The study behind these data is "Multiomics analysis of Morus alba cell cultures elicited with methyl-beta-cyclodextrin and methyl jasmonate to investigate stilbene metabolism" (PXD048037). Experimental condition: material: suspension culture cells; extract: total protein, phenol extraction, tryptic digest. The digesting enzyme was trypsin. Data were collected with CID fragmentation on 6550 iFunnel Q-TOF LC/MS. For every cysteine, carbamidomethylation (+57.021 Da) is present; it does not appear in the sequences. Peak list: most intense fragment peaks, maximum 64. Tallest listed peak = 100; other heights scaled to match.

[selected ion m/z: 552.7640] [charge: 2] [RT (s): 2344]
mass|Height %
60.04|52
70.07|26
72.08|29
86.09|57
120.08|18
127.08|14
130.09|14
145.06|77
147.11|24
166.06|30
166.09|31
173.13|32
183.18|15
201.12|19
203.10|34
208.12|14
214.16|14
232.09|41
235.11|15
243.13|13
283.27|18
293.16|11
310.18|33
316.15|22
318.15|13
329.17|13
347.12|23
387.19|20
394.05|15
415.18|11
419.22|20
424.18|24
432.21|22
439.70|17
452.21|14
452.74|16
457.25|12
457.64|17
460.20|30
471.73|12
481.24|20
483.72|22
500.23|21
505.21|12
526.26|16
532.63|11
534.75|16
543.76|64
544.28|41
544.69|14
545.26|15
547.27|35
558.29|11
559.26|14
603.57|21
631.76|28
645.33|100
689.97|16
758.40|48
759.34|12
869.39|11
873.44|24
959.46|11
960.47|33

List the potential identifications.
SGSDLSTFYK (0.99)

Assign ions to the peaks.
147.11 y1 | 310.18 y2 | 558.29 y4 | 645.33 y5 | 758.40 y6 | 873.44 y7 | 960.47 y8 | 145.06 b2 | 232.09 b3 | 347.12 b4 | 460.20 b5 | 130.09 y1-NH3 | 471.73 y8-H2O^2 | 60.04 a1 | 432.21 a5 | 543.76 parent-H2O^2 | 201.12 internal LS | 86.09 immonium L/I | 120.08 immonium F

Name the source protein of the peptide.
Pectinesterase (L484_011120, W9QFI6, Morus notabilis), residues 352 to 361.